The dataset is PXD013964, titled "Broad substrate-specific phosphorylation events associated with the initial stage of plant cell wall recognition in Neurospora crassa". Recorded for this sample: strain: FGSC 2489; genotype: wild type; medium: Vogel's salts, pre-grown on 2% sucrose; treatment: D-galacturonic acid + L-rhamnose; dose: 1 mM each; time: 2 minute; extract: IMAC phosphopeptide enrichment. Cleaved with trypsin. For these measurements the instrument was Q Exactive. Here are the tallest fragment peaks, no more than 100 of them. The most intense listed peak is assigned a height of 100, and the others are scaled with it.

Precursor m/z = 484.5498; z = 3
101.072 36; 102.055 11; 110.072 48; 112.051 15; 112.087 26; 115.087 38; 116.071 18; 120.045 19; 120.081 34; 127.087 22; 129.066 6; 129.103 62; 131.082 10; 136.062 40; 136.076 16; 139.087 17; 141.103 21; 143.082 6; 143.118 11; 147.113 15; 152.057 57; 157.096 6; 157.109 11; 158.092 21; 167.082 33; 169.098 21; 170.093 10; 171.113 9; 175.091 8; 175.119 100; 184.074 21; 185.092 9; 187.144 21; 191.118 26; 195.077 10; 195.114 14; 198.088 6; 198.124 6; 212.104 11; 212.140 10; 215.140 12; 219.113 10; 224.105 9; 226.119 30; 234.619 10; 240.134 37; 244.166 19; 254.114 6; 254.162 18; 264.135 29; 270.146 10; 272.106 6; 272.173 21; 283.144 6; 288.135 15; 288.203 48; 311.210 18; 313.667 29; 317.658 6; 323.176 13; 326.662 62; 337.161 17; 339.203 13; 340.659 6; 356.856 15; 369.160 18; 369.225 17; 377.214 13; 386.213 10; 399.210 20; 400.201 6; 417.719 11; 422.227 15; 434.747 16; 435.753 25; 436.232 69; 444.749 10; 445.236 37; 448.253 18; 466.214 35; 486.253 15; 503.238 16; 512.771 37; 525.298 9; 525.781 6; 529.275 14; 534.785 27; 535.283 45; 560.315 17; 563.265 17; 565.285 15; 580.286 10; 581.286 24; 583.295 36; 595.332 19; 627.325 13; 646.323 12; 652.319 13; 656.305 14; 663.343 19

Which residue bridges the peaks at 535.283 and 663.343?
That is a gap of 128.060, so it matches glutamine (Q) (residue mass 128.059).

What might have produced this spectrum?
AMS[Phospho]PPPQQSATTR
Certainty: very strong

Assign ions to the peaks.
175.119 is y1, 377.214 is y3, 448.253 is y4, 535.283 is y5, 663.343 is y6, 157.109 is y1-H2O, 158.092 is y1-NH3, 272.106 is b3-H3PO4, 369.160 is b4-H3PO4, 466.214 is b5-H3PO4, 563.265 is b6-H3PO4, 175.091 is a2, 101.072 is Q immonium, 112.087 is R-NH3 immonium